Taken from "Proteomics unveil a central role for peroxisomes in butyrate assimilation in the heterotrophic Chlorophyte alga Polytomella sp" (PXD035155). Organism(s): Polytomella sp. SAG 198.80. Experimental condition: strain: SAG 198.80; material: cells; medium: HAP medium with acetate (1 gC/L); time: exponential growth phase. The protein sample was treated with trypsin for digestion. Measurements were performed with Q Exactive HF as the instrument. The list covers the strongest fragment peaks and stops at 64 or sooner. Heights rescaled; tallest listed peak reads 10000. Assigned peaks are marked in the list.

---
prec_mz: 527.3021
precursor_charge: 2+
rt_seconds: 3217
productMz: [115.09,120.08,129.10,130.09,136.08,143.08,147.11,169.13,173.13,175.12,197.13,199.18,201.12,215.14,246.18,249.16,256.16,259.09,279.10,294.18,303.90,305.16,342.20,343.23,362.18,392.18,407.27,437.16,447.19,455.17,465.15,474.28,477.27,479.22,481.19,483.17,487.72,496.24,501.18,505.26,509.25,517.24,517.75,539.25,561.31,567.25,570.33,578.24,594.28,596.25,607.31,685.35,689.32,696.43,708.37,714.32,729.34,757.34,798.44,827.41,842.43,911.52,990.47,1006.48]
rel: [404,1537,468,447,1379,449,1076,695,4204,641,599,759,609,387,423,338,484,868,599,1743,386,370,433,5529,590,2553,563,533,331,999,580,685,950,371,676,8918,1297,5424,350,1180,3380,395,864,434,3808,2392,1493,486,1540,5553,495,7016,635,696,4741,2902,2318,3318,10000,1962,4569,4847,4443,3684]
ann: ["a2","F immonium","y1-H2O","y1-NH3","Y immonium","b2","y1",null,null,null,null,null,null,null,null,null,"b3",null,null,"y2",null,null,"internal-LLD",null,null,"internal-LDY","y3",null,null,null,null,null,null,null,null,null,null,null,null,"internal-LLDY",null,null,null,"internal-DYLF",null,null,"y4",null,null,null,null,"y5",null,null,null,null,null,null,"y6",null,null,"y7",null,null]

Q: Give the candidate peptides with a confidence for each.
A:
#1 AALLDYLFK - 0.99